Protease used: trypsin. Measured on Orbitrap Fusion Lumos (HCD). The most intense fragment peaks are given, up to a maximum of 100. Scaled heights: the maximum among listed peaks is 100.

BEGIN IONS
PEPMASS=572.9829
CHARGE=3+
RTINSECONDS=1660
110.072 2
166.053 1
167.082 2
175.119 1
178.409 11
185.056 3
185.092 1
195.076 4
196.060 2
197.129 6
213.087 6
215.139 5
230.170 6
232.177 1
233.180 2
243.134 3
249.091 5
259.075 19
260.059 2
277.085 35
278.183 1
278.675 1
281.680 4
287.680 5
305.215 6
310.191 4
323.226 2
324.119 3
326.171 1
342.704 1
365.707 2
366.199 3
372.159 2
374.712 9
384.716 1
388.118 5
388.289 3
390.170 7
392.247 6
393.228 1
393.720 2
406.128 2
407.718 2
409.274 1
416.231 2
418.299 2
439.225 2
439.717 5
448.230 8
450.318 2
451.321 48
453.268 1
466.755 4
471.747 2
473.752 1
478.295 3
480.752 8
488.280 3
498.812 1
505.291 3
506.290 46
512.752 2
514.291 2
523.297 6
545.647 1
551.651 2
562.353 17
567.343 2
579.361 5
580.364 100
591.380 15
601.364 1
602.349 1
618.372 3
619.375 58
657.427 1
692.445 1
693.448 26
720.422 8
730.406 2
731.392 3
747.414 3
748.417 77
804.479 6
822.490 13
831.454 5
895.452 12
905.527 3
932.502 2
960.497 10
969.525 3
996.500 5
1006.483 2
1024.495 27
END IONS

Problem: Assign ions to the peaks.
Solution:
451.321  y1 +K(tmtpro)
580.364  y2 +E
693.448  y3 +I
822.490  y4 +E
969.525  y5 +M(ox)
392.247  b1 +(tmtpro)-S
506.290  b2 +N
619.375  b3 +L
748.417  b4 +E
895.452  b5 +M(ox)
1024.495  b6 +E
562.353  y2-H2O
281.680  y2-H2O 2+
804.479  y4-H2O
905.527  y5-CH4SO
488.280  b2-H2O
601.364  b3-H2O
602.349  b3-NH3
730.406  b4-H2O
731.392  b4-NH3
831.454  b5-CH4SO
960.497  b6-CH4SO
1006.483  b6-H2O
478.295  a2
591.380  a3
720.422  a4
996.500  a6
551.651  precursor-CH4SO 3+
215.139  internal-LE-CO
243.134  internal-LE
249.091  internal-EM(ox)-CO
259.075  internal-EM(ox)-H2O
277.085  internal-EM(ox)
372.159  internal-LEM(ox)-H2O
388.118  internal-EM(ox)E-H2O
390.170  internal-LEM(ox)
406.128  internal-EM(ox)E
305.215  cleaved tag

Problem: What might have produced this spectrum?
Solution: (tmtpro)-SNLEM(ox)EIEK(tmtpro) (confident, 99%)